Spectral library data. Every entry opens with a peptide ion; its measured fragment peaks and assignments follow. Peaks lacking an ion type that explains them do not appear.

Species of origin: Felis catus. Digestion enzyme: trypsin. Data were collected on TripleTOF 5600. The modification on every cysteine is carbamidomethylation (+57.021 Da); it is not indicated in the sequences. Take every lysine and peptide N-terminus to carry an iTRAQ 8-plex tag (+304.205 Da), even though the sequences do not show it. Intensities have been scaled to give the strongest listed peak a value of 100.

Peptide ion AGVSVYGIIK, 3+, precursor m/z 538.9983
[136.08,63] imm(Y)
[305.21,15] whole tag
[376.25,41] b1
[433.27,43] b2
[451.32,100] y1
[504.34,14] a3
[532.33,40] b3
[564.40,47] y2
[591.37,7] a4
[601.36,6] b4-H2O
[619.37,51] b4
[690.44,10] a5
[700.43,16] b5-H2O
[718.44,26] b5
[734.50,16] y4
[881.49,8] b6
[897.57,5] y5
[938.52,32] b7
Confidence: near certain

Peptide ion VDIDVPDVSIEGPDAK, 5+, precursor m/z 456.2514
[102.06,6] imm(E)
[266.11,15] internal EGP-H2O
[284.12,13] internal EGP
[305.21,28] whole tag
[376.29,12] a1
[399.18,15] internal PDVS
[404.27,61] b1
[451.31,73] y1
[519.30,88] b2
[522.35,39] y2
[619.36,6] y3-H2O
[632.40,8] b3
[637.37,21] y3
[734.44,7] y4
[747.41,100] b4
[791.45,5] y5
[846.49,17] b5
Confidence: near certain

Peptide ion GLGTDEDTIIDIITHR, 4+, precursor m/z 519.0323
[175.12,26] y1
[229.12,12] internal ID
[245.08,13] internal DE
[295.15,7] y2-NH3
[305.21,11] whole tag
[312.17,15] y2
[342.20,10] internal IID
[362.23,100] b1
[396.20,10] y3-NH3
[413.23,28] y3
[447.32,17] a2
[461.15,8] internal TDED
[475.32,26] b2
[526.31,33] y4
[532.33,18] b3
[639.39,35] y5
[754.42,36] y6
[867.50,42] y7
[974.46,9] b7-H2O
[980.59,8] y8
[1075.53,7] b8-H2O
Confidence: near certain

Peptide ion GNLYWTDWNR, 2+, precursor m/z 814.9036
[136.08,2] imm(Y)
[159.09,4] imm(W)
[175.12,9] y1
[272.14,3] y2-NH3
[362.23,8] b1
[458.21,3] y3-NH3
[475.24,35] y3
[476.28,8] b2
[561.36,5] a3
[589.35,8] b3
[691.31,4] y5
[734.42,2] b4-H2O
[752.42,8] b4
[877.41,5] y6
[1040.44,6] y7
[1154.58,9] b7
[1267.59,3] y9
[1628.81,100] parent
Confidence: near certain

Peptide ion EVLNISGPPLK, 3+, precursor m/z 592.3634
[305.21,41] whole tag
[434.25,73] b1
[451.32,75] y1
[505.33,12] a2
[533.32,100] b2
[564.40,19] y2
[565.35,15] y8^2+
[646.40,35] b3
[661.45,38] y3
[662.43,7] y10-H2O^2+
[732.45,7] a4
[758.50,20] y4
[760.46,52] b4
[815.52,7] y5
[873.53,8] b5
Confidence: near certain

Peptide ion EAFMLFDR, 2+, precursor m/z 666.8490
[112.09,3] imm(R-NH3)
[158.09,5] y1-NH3
[175.12,50] y1
[219.11,2] internal AF
[245.13,2] internal ML
[263.10,2] internal FD
[273.12,8] y2-NH3
[279.12,3] internal FM
[290.15,4] y2
[350.15,4] internal AFM
[376.19,2] internal LFD
[392.20,2] internal FML
[406.26,3] a1
[420.19,9] y3-NH3
[434.25,35] b1
[437.21,6] y3
[477.30,3] a2
[505.29,18] b2
[533.27,3] y4-NH3
[550.30,8] y4
[624.37,7] a3
[652.36,30] b3
[681.34,11] y5
[755.41,3] a4
[783.40,27] b4
[828.41,16] y6
[868.50,2] a5
[896.49,13] b5
[899.45,46] y7
[1043.55,2] b6
[1158.59,11] b7
[1332.69,100] parent
Confidence: near certain